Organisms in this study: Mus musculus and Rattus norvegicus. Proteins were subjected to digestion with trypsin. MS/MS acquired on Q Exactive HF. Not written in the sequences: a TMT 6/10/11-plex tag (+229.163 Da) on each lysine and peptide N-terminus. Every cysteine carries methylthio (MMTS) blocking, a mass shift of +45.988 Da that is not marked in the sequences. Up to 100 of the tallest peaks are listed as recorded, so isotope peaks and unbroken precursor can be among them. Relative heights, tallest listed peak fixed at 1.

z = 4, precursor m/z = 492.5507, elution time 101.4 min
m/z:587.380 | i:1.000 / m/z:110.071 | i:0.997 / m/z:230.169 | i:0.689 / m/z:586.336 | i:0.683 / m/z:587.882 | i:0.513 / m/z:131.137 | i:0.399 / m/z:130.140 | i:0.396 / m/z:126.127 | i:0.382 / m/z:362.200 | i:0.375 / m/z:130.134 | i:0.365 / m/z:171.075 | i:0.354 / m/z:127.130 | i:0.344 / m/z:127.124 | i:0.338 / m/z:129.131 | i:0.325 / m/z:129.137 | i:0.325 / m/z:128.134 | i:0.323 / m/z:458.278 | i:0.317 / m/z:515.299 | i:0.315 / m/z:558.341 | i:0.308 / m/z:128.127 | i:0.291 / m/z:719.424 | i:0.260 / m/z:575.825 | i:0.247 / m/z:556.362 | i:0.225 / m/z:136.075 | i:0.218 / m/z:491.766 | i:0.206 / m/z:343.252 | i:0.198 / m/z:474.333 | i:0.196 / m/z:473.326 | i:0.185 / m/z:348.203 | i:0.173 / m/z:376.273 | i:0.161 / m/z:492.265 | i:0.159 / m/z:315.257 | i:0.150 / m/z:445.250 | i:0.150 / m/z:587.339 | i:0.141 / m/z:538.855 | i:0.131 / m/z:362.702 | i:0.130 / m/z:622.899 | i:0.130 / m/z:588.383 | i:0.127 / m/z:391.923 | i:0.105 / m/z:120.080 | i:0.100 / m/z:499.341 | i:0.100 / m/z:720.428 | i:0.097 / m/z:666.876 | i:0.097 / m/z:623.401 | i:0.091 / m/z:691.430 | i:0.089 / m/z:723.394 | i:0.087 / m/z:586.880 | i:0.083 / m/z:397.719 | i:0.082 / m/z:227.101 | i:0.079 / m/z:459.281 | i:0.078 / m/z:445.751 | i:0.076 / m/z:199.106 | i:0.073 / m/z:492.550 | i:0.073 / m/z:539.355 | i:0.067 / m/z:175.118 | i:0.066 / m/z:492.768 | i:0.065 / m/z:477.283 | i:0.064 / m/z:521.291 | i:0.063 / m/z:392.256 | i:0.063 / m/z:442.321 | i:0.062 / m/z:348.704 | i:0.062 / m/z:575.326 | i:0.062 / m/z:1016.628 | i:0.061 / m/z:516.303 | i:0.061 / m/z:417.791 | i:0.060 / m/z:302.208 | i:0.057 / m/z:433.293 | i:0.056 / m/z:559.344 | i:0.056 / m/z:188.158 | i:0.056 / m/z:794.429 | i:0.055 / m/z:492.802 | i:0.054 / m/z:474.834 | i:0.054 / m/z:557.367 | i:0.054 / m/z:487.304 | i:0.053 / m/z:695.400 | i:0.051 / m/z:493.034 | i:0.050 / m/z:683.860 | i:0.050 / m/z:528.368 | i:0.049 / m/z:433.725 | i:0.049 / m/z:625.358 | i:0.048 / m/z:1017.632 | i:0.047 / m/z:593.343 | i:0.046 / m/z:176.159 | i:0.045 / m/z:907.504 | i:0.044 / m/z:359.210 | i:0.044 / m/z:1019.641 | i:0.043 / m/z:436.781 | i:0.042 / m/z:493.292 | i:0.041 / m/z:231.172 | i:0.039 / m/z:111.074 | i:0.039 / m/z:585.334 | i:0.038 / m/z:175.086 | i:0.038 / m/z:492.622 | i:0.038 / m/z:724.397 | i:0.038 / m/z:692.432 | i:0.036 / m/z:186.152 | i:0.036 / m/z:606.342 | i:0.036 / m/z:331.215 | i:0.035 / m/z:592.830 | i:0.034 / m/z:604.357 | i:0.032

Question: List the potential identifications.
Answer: LDGAHAPELTKK
Probability correct: 99%

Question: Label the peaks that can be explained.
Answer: 110.071 [imm. H], 111.074 [imm. H iso1], 126.127 [tag reporter], 127.124 [tag reporter], 127.130 [tag reporter], 128.127 [tag reporter], 128.134 [tag reporter], 129.131 [tag reporter], 129.137 [tag reporter], 130.134 [tag reporter], 130.140 [tag reporter], 131.137 [tag reporter], 199.106 [internal PE-CO], 227.101 [internal PE], 230.169 [intact tag], 231.172 [intact tag iso1], 315.257 [a1], 343.252 [b1], 362.200 [b5^2+], 362.702 [b5^2+ iso1], 376.273 [y1], 391.923 [y6^3+], 392.256 [y6^3+ iso1], 397.719 [b6^2+], 417.791 [y3^2+], 458.278 [b2], 459.281 [b2 iso1], 474.333 [y4^2+], 474.834 [y4^2+ iso1], 487.304 [a3], 492.550 [precursor^4+], 492.802 [precursor^4+ iso1], 515.299 [b3], 516.303 [b3 iso1], 538.855 [y5^2+], 539.355 [y5^2+ iso1], 558.341 [a4], 559.344 [a4 iso1], 586.336 [b4], 587.339 [b4 iso1], 587.380 [y6^2+], 587.882 [y6^2+ iso1], 588.383 [y6^2+ iso2], 622.899 [y7^2+], 623.401 [y7^2+ iso1], 691.430 [y8^2+], 695.400 [a5], 723.394 [b5], 724.397 [b5 iso1], 794.429 [b6]